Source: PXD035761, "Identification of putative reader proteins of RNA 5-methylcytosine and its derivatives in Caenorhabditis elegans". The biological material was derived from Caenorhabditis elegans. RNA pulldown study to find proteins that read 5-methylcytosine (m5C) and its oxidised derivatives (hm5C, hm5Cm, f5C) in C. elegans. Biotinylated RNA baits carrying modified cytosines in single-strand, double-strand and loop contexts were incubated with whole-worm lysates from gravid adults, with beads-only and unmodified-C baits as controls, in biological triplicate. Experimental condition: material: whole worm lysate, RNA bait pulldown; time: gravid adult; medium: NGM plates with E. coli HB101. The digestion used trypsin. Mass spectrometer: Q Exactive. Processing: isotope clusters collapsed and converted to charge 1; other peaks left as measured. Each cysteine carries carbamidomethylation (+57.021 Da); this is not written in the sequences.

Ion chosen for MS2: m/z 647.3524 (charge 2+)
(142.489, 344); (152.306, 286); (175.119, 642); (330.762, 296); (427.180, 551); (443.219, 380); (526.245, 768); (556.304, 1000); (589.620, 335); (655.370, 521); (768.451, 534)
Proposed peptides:
- [Gln->pyro-Glu]-QLSDVLVLHMR: very strong
PTMs: cyclisation to pyroglutamate on the N-terminus
Formula: C57H96N16O16S
Calculated monoisotopic mass: 1292.6911 Da
Mass error: -0.7 ppm
Protein's organism: Caenorhabditis elegans
Neutral mass: 1292.690 Da
Residues whose order the peaks leave open: Q1-D4, H9-M10
Peak identities:
(142.489, 344) <?>; (152.306, 286) <?>; (175.119, 642) <y1>; (330.762, 296) <?>; (427.180, 551) <b4>; (443.219, 380) <y3>; (526.245, 768) <b5>; (556.304, 1000) <y4>; (589.620, 335) <?>; (655.370, 521) <y5>; (768.451, 534) <y6>